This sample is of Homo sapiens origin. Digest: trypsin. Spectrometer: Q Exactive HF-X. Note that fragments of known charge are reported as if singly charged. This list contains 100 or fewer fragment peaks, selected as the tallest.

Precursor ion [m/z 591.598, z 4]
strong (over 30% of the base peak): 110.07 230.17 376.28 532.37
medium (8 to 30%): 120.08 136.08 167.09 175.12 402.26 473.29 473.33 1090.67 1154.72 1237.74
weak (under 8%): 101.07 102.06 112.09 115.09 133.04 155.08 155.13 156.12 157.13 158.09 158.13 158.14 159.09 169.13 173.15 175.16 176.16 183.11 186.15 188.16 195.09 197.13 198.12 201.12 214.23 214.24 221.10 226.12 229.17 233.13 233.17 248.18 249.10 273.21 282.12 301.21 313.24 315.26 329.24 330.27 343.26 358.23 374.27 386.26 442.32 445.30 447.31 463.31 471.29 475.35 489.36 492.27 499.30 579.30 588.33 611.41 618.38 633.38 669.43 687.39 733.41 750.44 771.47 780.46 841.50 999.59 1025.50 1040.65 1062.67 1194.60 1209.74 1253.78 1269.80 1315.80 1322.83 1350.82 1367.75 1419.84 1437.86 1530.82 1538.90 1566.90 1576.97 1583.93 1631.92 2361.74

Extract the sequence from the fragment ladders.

Precursor: m/z 591.598; charge: 4+; neutral mass: 2362.363 Da.

y series read C-terminus first; origin at water plus a proton (19.018):
y1 376.28: +357.26 = K(+229.16)
y2 475.35: +99.07 = V
y3 532.37: +57.02 = G
y4 669.43: +137.06 = H
Final y -> MH+: 1693.94 = unidentified residues

We read the b series from the N-terminus, starting from a proton (1.007):
b1 301.21: +300.20 = A with the terminal +229.16
b2 402.26: +101.05 = T
b3 473.29: +71.03 = A
b5 733.41: +260.12 = a gap that fits L/I + M(+15.99), or P + Y (order open)
b6 1090.67: +357.26 = K(+229.16)
b7 1237.74: +147.07 = F
b8 1350.82: +113.08 = L/I
b9 1437.86: +87.04 = S
b10 1566.90: +129.04 = E

Joining the ladders at b 1566.90 and y 669.43: 128.05 = Q

From these steps alone: [TMT6plex]-ATA{260.12}K[TMT6plex]FLSEQHGVK[TMT6plex]. Read L as L or I.

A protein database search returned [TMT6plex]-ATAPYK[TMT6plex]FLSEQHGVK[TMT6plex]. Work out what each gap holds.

- PY: calculated 260.116, observed 260.12
Whole peptide: calculated 2362.362 Da, measured 2362.363.

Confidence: 99%
Annotation: 376.28 y1+, 475.35 y2+, 532.37 y3+, 669.43 y4+, 301.21 b1+, 402.26 b2+, 473.29 b3+, 733.41 b5+, 1090.67 b6+, 1237.74 b7+, 1350.82 b8+, 1437.86 b9+, 1566.90 b10+, 780.46 y5-NH3+, 1419.84 b9-H2O+, 273.21 a1+, 374.27 a2+, 445.30 a3+, 1062.67 a6+, 1209.74 a7+, 1322.83 a8+, 1538.90 a10+, 167.09 int HG-CO, 183.11 int LS-H2O, 195.09 int HG, 201.12 int LS, 618.38 int PYK[TMT6plex], 101.07 imm. Q, 102.06 imm. E, 110.07 imm. H, 120.08 imm. F, 136.08 imm. Y, 230.17 cleaved tag